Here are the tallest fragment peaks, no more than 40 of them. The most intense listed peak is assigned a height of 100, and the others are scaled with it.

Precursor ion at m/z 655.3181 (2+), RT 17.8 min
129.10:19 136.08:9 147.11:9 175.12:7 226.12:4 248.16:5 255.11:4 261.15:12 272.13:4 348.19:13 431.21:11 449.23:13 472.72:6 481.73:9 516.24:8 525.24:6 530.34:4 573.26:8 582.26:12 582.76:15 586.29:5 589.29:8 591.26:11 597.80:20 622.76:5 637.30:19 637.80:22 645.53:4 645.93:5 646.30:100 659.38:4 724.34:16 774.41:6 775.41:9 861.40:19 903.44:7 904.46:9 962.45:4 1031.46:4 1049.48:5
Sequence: DRFSFAHTSNK
Chance of being right: 99%
Other candidates: none
Modifications: none; Chemical formula: C57H84N18O18; Calculated monoisotopic mass: 1308.6211 Da; Mass error: +0.4 ppm; Bonds covered: 7 of 10; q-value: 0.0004; Species: Caenorhabditis elegans; Order not shown by the fragments: F3-A6
Interpreted peaks:
129.10,y1-H2O
147.11,y1
255.11,b2-NH3
261.15,y2
272.13,b2
348.19,y3
431.21,b7²⁺
449.23,y4
472.72,b8-H2O²⁺
481.73,b8²⁺
516.24,b9-H2O²⁺
525.24,b9²⁺
573.26,b10-H2O²⁺
582.26,b10²⁺
582.76,b10²⁺+i
586.29,y5
589.29,y10-NH3²⁺
597.80,y10²⁺
646.30,parent-H2O²⁺
724.34,b6
861.40,b7
962.45,b8
1031.46,b9-H2O
1049.48,b9

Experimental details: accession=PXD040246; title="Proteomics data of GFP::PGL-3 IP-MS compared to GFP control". Taxonomy: Caenorhabditis elegans. Experimental condition: material: embryos; treatment: heat stress (26 °C); extract: GFP-Trap immunoprecipitation. Protease: trypsin. Instrument: Orbitrap Exploris 480; fragmentation: HCD.